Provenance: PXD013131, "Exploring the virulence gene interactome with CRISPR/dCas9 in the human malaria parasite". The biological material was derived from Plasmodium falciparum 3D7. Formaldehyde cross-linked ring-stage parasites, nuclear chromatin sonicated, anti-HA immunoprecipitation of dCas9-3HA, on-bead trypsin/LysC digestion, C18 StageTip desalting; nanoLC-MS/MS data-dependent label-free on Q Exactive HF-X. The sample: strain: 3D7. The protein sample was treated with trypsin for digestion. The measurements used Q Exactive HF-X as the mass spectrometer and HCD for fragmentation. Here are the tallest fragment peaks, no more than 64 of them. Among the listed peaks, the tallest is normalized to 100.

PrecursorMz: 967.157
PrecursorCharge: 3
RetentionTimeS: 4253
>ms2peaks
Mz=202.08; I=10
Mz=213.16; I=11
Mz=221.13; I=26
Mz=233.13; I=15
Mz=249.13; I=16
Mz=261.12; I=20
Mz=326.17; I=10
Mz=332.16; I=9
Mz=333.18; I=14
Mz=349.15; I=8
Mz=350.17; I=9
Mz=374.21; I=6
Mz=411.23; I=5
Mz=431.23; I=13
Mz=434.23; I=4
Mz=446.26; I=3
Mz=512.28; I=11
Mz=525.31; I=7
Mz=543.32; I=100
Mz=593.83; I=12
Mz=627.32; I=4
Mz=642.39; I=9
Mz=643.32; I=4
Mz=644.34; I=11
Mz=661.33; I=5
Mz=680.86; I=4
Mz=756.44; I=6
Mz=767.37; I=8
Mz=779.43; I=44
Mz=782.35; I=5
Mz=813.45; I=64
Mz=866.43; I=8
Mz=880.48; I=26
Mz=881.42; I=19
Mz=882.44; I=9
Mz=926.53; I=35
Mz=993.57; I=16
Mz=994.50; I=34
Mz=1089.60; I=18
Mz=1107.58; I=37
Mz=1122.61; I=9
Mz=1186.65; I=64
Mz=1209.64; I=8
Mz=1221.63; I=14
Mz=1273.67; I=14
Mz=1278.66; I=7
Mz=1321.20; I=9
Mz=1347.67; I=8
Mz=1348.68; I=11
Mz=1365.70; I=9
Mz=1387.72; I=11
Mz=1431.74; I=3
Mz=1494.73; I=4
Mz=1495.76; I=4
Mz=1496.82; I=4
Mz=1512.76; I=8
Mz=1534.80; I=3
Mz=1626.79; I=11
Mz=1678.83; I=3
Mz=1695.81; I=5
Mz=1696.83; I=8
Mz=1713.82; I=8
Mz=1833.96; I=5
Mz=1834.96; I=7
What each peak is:
- 333.18: y3
- 446.26: y4
- 543.32: y5
- 642.39: y6
- 756.44: y7
- 813.45: y8
- 926.53: y9
- 1089.60: y10
- 1186.65: y11
- 593.83: y11++
- 1273.67: y12
- 1387.72: y13
- 1534.80: y14
- 1678.83: y16
- 213.16: b2
- 767.37: b7
- 881.42: b8
- 994.50: b9
- 1107.58: b10
- 1221.63: b11
- 1278.66: b12
- 1365.70: b13
- 1512.76: b14
- 1626.79: b15
- 1713.82: b16
- 525.31: y5-H2O
- 1347.67: b13-H2O
- 1348.68: b13-NH3
- 1494.73: b14-H2O
- 1695.81: b16-H2O
- 202.08: internal NS
- 233.13: internal PY-CO
- 261.12: internal PY
- 349.15: internal SFN
- 374.21: internal PYI
- 431.23: internal PYIG
- 644.34: internal PYIGNV
Proposed peptides:
* IVNSDTHNIINGSFNSPYIGNVPLGEK: 99%
Chemical formula: C128H199N35O42
Backbone bonds with an ion: 19 of 26
Measured neutral mass: 2898.449 Da